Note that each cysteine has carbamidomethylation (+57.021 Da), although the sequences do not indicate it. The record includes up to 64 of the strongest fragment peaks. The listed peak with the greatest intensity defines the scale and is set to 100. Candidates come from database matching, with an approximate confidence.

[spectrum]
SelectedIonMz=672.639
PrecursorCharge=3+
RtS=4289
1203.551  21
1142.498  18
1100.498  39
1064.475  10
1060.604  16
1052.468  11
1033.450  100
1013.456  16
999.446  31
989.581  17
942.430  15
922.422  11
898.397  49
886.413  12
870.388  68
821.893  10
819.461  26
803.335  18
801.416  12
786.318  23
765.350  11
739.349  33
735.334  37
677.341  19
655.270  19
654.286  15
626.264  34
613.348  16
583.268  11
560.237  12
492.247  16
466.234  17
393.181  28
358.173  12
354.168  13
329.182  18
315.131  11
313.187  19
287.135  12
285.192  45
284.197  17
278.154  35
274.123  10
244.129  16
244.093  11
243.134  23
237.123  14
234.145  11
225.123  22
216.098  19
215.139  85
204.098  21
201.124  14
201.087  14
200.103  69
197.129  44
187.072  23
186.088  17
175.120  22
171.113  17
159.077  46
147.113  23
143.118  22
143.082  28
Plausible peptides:
1. DAQNTAAMLTTYNEVDMK 99%
Mods: none
Elemental formula: C83H134N22O32S2
Share of listed intensity explained: 30%
Bond coverage: 11 of 17
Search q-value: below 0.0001
Source protein: Dihydrolipoyllysine-residue succinyltransferase component of 2-oxoglutarate dehydrogenase complex (Pden_0554, A1AZH2)
Protein positions: 299-316
Observed mass: 2014.895 Da
Order not fixed by the main ion series: D1-A2, N4-M8, N13-E14
Explained peaks: y1 (147.11); a2 (159.08); b2 (187.07); int. TAA (244.13); int. AAM (274.12); y2 (278.15); a3 (287.14); b3 (315.13); int. NTAA (358.17); y3 (393.18); y4 (492.25); b7-H2O (654.29); b7-NH3 (655.27); y6 (735.33); b8 (803.34); y7 (898.40); y17-NH3++ (942.43); y8 (999.45); y9 (1100.50)
Likely interfering peptide: AAGLYMICTMSK (2+), giving b2 (143.08); b3 (200.10); y2 (234.15); b4 (313.19); y4 (466.23); y5 (626.26); y6 (739.35); y7 (870.39); y8 (1033.45); y10 (1203.55)

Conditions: Taxonomy: Paracoccus denitrificans PD1222. Experimental condition: strain: PD1222; material: cells; time: mid-exponential phase; extract: SDS lysate, tryptic peptides (SP3). Protease used: trypsin. Instrument | Q Exactive.